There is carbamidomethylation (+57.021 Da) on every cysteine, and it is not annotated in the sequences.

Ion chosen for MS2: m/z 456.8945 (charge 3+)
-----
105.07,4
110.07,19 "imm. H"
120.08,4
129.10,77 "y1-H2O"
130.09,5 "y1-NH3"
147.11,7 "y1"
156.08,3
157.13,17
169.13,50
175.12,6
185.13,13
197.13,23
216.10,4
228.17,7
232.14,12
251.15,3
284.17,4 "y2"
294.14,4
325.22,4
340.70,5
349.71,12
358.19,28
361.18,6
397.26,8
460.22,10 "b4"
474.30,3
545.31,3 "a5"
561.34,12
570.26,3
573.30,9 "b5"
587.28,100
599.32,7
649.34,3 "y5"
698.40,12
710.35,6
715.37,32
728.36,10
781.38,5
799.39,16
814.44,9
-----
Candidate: RSESLM[+15.9949]DIHHK
Assignment confidence: fairly high, 90%
Runners-up: none close
Molecular formula: C56H93N19O19S | Precursor error: +0.1 ppm | Intensity explained: 24% | Bonds covered: 5 of 10 | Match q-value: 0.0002 | Protein's organism: Homo sapiens | Neutral mass: 1367.662 Da

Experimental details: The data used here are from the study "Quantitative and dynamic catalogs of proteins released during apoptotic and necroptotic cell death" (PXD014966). Derived from Homo sapiens. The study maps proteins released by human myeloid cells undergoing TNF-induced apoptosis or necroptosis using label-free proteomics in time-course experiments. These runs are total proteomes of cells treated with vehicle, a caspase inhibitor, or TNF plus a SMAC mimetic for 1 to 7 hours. Sample conditions: time: 1 h; method: label-free. The proteins had been digested by trypsin. How were the ions fragmented? By HCD.